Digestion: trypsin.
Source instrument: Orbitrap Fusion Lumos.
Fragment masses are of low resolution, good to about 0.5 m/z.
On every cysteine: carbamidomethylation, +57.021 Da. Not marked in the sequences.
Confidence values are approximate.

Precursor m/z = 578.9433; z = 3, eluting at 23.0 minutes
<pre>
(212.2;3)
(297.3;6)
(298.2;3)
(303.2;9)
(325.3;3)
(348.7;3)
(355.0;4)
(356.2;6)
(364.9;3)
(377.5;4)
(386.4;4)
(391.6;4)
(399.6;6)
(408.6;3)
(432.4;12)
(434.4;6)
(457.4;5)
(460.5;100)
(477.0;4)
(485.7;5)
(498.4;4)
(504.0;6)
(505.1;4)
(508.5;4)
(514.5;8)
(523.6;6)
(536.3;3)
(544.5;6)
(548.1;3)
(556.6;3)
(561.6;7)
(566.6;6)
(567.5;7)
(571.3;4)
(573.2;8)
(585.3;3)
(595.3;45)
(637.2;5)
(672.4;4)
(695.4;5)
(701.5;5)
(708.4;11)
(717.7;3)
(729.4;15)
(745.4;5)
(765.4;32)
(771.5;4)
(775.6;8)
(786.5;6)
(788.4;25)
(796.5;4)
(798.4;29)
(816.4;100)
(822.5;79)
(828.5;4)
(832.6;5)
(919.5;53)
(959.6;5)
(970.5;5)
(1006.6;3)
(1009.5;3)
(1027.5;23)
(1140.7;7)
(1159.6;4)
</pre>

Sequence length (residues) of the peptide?
A total of 16 residues.

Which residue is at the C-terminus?
R (arginine).

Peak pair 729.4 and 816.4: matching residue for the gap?
Taking the difference yields 87.0, in agreement with serine (S), residue mass 87.0.

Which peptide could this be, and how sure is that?
1. ANDRQSGSPGGLYEQR (very strong)

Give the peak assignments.
y2 303.2
y3 432.4
y8++ 460.5
b10++ 485.7
b11++ 514.5
b5 585.3
y4 595.3
b6 672.4
y5 708.4
b7 729.4
y6 765.4
y14++ 775.6
a8 788.4
b8-H2O 798.4
b8 816.4
y7 822.5
y15++ 832.6
y8 919.5
b10 970.5
y9 1006.6
b11-H2O 1009.5
b11 1027.5
b12 1140.7

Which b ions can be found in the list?
b5, b6, b7, b8, b10, b11 and b12.

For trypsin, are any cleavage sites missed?
Missed cleavage count: 1; located after R4.

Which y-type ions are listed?
y2, y3, y4, y5, y6, y7, y8, y9, y14 and y15.

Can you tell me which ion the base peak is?
The ion at m/z 816.4 is b8, corresponding to the first 8 residues (ANDRQSGS), charge 1+.